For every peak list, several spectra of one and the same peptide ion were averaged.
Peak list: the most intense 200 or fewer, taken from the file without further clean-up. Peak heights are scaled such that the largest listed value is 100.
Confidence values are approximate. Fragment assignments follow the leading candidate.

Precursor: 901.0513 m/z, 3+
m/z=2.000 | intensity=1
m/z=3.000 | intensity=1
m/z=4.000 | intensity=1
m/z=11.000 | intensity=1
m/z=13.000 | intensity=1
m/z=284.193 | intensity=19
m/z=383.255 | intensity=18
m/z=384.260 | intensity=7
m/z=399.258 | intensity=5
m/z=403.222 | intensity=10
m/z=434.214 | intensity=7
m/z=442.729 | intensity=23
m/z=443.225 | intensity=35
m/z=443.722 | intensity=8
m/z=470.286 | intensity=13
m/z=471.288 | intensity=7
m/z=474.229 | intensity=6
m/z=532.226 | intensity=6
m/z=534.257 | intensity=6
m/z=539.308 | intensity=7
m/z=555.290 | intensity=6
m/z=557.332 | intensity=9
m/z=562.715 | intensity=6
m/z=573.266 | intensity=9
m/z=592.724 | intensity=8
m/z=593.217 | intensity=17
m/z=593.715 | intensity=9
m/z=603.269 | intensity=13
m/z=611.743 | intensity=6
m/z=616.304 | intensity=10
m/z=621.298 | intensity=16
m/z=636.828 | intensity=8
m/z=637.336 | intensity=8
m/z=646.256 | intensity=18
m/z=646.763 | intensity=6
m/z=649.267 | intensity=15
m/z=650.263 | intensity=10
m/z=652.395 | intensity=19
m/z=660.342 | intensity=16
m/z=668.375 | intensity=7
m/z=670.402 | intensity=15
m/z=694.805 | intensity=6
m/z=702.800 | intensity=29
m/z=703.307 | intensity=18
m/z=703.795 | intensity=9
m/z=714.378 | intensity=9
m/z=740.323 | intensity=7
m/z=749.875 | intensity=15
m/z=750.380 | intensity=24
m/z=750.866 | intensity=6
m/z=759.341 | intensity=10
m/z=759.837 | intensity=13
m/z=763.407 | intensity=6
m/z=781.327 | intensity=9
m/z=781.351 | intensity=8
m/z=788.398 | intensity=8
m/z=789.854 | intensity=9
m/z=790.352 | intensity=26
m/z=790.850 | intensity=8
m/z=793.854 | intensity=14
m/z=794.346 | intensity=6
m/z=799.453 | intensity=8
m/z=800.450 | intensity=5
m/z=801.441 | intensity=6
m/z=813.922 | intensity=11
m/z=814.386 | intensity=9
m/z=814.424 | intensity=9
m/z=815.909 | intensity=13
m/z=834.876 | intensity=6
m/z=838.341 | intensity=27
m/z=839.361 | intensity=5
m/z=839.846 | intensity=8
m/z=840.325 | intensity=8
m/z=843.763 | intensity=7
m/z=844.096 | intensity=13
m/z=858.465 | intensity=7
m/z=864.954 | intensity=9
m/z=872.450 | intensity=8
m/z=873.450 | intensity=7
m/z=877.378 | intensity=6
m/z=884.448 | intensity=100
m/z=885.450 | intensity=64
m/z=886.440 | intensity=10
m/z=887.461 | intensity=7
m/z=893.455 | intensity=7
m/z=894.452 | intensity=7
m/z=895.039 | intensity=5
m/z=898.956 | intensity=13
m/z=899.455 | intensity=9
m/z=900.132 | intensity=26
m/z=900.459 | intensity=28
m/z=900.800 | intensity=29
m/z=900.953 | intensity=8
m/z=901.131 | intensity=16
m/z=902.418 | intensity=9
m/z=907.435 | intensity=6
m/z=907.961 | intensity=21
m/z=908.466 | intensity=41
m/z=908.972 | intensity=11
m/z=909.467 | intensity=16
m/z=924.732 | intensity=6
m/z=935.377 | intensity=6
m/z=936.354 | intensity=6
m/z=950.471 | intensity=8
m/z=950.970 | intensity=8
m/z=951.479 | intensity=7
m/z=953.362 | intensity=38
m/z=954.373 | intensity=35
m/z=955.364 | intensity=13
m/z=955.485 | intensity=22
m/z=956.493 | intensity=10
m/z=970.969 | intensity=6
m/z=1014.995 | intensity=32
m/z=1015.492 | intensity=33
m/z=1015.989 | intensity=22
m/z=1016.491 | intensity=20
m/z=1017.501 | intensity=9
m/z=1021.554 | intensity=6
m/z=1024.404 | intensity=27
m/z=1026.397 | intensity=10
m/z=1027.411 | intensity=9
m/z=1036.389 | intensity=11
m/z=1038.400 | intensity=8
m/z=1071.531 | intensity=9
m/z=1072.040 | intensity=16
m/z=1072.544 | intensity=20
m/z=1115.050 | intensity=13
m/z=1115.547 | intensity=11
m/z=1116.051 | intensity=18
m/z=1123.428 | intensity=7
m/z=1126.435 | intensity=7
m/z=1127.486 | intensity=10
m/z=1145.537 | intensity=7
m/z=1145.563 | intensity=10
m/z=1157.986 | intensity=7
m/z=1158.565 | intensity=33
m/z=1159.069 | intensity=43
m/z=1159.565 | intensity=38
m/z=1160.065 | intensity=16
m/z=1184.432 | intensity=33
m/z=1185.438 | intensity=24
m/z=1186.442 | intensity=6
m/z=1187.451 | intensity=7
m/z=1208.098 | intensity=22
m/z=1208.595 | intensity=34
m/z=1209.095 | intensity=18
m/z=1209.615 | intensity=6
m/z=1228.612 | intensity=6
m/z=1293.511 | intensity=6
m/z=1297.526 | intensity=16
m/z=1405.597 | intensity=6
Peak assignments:
403.222 → y3
474.229 → b4
534.257 → y4
555.290 → int(PALLC[Carbamidomethyl])
592.724 → y10²⁺
603.269 → b5
621.298 → y5
649.267 → y11²⁺
781.327 → y6
781.351 → y14-NH3²⁺
789.854 → y14²⁺
838.341 → y7
895.039 → precursor-H2O³⁺
935.377 → b8
936.354 → y8-NH3
953.362 → y8
954.373 → y8 M+1
955.364 → y8 M+2
1024.404 → y9
1036.389 → b9
1123.428 → b10
1157.986 → y21²⁺
1184.432 → y10
1185.438 → y10 M+1
1186.442 → y10 M+2
1187.451 → y10 M+3
1297.526 → y11
Candidates:
  LC[Carbamidomethyl]LSEGC[Carbamidomethyl]DTSPALLC[Carbamidomethyl]ADGC[Carbamidomethyl]SMIDR, probability 99%
Chemical formula: C106H177N31O41S5
Bonds covered: 15 of 23

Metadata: Source species: Zea mays. The peptide ions were fragmented by CID.